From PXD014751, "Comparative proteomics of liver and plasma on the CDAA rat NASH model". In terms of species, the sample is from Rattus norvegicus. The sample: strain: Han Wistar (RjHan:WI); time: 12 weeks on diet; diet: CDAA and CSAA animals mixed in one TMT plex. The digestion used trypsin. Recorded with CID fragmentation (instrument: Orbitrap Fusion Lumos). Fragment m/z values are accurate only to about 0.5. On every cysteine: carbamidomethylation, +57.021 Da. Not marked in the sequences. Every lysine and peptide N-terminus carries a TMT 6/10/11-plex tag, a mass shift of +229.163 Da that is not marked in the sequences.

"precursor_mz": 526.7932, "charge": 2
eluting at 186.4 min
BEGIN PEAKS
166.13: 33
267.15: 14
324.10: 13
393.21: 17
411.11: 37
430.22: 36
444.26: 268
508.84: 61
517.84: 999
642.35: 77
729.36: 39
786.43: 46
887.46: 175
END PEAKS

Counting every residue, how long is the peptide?
8 residues long.

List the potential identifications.
GLEISGTF [99%]

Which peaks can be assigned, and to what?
{"166.13": "y1", "267.15": "y2", "324.10": "y3", "393.21": "y4-18", "411.11": "y4", "517.84": "p-18^2+", "642.35": "b4", "729.36": "b5", "786.43": "b6", "887.46": "b7"}

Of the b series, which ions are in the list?
b4, b5, b6 and b7.

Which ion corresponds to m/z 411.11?
m/z 411.11: y4, the last 4 residues (SGTF), charge 1+.

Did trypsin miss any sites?
Count: 0.

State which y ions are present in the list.
y1, y2, y3 and y4.